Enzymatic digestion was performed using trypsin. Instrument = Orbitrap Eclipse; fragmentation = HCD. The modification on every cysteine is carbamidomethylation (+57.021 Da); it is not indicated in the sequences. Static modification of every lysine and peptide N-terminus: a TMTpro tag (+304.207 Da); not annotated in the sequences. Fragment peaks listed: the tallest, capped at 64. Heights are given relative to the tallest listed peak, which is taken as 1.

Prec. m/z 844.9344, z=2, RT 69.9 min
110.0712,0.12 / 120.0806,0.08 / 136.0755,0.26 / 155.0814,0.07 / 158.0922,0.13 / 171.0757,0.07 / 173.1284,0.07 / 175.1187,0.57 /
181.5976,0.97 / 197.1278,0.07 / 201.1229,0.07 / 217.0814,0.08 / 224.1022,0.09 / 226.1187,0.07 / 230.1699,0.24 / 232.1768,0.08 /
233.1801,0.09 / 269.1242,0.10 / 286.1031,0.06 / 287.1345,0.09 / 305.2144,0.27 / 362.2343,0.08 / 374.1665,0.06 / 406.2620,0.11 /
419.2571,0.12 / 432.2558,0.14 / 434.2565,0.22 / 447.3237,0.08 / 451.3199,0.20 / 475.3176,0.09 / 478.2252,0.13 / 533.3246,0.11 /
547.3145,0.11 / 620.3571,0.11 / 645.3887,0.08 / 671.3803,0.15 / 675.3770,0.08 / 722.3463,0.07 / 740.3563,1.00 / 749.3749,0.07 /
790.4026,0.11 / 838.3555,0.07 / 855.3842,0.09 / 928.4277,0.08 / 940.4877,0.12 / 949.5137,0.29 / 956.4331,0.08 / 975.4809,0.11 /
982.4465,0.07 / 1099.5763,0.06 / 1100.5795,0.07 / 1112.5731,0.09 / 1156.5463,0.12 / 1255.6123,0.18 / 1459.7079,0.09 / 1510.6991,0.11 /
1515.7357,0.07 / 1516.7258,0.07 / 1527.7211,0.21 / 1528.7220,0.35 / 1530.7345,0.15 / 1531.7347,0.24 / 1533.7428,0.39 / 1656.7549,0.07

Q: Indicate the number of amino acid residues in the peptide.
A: Number of residues: 12.

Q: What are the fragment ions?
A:
m/z 175.12: y1 +R
m/z 478.23: y4 +SSE
m/z 740.36: y6 +YV
m/z 855.38: y7 +D
m/z 956.43: y8 +T
m/z 1156.55: y10 +SL
m/z 1255.61: y11 +V
m/z 434.26: b1 +E
m/z 533.32: b2 +V
m/z 620.36: b3 +S
m/z 949.51: b6 +LTD
m/z 1112.57: b7 +Y
m/z 158.09: y1-NH3
m/z 287.13: y2-NH3
m/z 374.17: y3-NH3
m/z 722.35: y6-H2O
m/z 838.36: y7-NH3
m/z 406.26: a1
m/z 136.08: imm Y
m/z 305.21: tag ion

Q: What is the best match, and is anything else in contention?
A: EVSLTDYVSSER
Posterior probability: 0.99
Apparently also in the isolation window: NQQDGQLEESPGSWPGAGTIR [z=3] - b2 547.31, y7 671.38, b3 675.38, b4 790.40, b6 975.48, b11 1530.73